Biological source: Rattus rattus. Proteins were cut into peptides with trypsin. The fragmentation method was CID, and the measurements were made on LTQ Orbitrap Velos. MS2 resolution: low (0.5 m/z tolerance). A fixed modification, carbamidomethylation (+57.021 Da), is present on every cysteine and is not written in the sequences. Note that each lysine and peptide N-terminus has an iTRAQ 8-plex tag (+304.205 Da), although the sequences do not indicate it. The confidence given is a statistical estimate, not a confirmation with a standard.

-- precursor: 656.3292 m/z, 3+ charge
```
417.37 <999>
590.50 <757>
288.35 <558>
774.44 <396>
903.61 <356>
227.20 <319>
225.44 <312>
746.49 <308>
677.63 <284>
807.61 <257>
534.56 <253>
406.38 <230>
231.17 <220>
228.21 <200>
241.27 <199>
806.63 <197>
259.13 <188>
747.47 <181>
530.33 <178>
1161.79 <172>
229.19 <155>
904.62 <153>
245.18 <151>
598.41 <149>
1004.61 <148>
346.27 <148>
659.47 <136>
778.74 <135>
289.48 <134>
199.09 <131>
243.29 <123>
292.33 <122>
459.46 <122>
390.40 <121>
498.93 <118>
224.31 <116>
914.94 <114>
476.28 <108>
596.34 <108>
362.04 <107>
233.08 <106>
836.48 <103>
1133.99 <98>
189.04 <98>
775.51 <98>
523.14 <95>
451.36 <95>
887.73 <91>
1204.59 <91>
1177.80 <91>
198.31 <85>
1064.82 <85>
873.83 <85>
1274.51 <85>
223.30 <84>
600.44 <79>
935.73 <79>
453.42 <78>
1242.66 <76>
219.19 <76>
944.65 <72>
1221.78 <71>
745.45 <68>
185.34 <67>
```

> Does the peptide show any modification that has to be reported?
Nope.

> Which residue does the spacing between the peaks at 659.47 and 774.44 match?
The residue mass of aspartate (D) is 115.03, which matches the gap of 114.97.

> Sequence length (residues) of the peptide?
Number of residues: 14.

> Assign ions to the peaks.
288.35 y_2, 417.37 y_3, 530.33 y_4, 659.47 y_5, 774.44 y_6, 903.61 y_7, 1161.79 y_9, 406.38 b_1, 590.50 b_3, 677.63 b_4, 806.63 b_5, 935.73 b_6, 775.51 y_6 M+1, 904.62 y_7 M+1

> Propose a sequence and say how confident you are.
TALSEEEEDELELR
P(correct): 99%

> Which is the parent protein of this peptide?
Midasin (Mdn1, A0A0G2K9L9, Rattus norvegicus), residues 3555 to 3568.